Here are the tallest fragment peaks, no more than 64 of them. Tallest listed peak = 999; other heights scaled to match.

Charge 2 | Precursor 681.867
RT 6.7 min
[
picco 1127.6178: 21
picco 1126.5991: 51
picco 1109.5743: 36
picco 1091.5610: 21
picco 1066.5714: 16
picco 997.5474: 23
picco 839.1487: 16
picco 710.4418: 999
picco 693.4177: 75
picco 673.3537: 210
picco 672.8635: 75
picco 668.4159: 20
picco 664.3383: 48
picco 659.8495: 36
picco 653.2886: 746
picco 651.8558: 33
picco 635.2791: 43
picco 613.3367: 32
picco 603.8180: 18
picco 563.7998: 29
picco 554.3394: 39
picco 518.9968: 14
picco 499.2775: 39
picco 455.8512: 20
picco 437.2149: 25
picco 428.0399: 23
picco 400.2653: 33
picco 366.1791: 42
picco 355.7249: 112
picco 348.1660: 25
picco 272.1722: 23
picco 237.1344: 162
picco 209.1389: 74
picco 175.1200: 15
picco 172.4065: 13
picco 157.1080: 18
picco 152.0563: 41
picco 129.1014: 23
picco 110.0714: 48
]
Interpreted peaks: 175.1200 y1 | 272.1722 y2 | 400.2653 y3 | 710.4418 y6 | 355.7249 y6++ | 997.5474 y9 | 499.2775 y9++ | 1126.5991 y10 | 563.7998 y10++ | 613.3367 y11++ | 237.1344 b2 | 366.1791 b3 | 437.2149 b4 | 653.2886 b6 | 1091.5610 b10 | 157.1080 y1-H2O | 693.4177 y6-NH3 | 1109.5743 y10-NH3 | 348.1660 b3-H2O | 635.2791 b6-H2O | 209.1389 a2 | 672.8635 precursor-H2O++ | 673.3537 precursor-NH3++ | 110.0714 H immonium
Putative peptide: HVEATDPGRKPR - 99%
Mods: none
Theoretical neutral mass: 1361.7164 Da
Backbone bonds with an ion: 8 of 11
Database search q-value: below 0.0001
From protein: Phosphoglucomutase/phosphomannomutase alpha/beta/alpha domain I (Amuc_0155, B2ULV5)
Residues: 127-138
Organism: Akkermansia muciniphila
Residues the ladder does not order: T5-D6, P7-R9

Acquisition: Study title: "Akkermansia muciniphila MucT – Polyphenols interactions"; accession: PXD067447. The specimen is from Akkermansia muciniphila ATCC BAA-835. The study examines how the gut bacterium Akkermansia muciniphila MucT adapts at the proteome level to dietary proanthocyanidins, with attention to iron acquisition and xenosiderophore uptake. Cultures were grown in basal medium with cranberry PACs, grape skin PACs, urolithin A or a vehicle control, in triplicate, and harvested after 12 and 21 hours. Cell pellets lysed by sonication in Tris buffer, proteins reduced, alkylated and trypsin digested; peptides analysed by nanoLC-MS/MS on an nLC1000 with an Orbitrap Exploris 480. The sample: strain: MucT (ATCC BAA-835); material: cells; medium: basal medium; treatment: vehicle control; time: 21 h. The peptides result from digestion with trypsin. Acquisition details: instrument Orbitrap Exploris 480, fragmentation HCD.